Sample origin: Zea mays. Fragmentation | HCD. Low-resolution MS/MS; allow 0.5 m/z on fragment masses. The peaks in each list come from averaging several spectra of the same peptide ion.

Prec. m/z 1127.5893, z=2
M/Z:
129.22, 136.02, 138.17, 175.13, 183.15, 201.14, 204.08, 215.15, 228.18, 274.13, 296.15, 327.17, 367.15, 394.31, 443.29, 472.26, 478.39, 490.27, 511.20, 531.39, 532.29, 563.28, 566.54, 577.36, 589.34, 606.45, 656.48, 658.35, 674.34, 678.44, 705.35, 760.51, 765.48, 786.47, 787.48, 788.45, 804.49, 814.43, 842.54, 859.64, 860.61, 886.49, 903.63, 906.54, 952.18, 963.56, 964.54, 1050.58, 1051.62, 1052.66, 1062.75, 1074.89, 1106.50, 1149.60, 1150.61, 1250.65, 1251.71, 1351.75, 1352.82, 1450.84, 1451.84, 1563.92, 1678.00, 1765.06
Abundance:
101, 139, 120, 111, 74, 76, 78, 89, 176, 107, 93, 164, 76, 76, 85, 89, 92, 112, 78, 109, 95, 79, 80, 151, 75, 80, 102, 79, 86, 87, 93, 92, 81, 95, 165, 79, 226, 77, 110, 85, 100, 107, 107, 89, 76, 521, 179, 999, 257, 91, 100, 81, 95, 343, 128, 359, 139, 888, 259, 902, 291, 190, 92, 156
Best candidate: GAVVYSNIVTTVSPTYAQEVR
Estimated confidence: confident, 99%
PTMs: none | Formula: C100H160N26O33 | Theoretical neutral mass: 2253.1641 Da | Share of listed intensity explained: 75% | Order not shown by the fragments: G1-A2, P14-T15, Y16-A17, Q18-E19
Peak labels: y1 175.13, y2 274.13, y4 531.39, y6 765.48, y8 963.56, y9 1050.58, y10 1149.60, y11 1250.65, y12 1351.75, y13 1450.84, y14 1563.92, y15 1678.00, y16 1765.06, b2 129.22, b3 228.18, b4 327.17, b5 490.27, b6 577.36, b8 804.49, b9 903.63, y10-H2O^2 566.54, b5-H2O 472.26, b7-NH3 674.34, b8-H2O 786.47, b8-NH3 787.48, b9-NH3 886.49, Imm-Y 136.02, b8-NH3 M+1 788.45, y8 M+1 964.54, y9 M+1 1051.62, y10 M+1 1150.61, y11 M+1 1251.71, y12 M+1 1352.82, y13 M+1 1451.84